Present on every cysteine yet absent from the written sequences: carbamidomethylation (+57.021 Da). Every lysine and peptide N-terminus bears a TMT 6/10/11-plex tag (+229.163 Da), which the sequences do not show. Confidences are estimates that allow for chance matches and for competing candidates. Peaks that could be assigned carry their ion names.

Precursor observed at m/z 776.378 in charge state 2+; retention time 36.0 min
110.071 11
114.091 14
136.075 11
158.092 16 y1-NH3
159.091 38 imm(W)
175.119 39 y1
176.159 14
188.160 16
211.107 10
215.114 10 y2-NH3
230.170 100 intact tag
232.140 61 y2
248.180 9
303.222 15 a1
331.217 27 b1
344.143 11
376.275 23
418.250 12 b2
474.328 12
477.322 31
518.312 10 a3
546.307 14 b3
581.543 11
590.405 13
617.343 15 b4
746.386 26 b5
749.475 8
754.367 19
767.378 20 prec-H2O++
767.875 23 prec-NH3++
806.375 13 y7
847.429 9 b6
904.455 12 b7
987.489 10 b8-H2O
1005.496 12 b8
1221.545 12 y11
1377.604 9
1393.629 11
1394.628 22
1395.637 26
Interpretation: TSQAETGTWEGR, 99%
Mods: only the fixed ones | Monoisotopic mass: 1550.7528 Da | Explained intensity: 64% | Cleavages seen: 10 of 11 | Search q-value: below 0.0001 | Stretches of unproven order: W9-E10

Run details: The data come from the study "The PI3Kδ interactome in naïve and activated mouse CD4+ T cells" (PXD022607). The biological source of the sample is Mus musculus. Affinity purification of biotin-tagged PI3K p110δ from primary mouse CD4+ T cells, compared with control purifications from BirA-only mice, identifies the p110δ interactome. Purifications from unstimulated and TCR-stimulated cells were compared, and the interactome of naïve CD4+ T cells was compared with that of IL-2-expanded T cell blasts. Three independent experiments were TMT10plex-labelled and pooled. Sample details: material: CD4+ T cell blasts; extract: streptavidin affinity purification; mixed: p110δ-AviTag vs control pull-down, unstimulated vs TCR-stimulated. The digest was prepared with trypsin. Setup: Q Exactive Plus, HCD.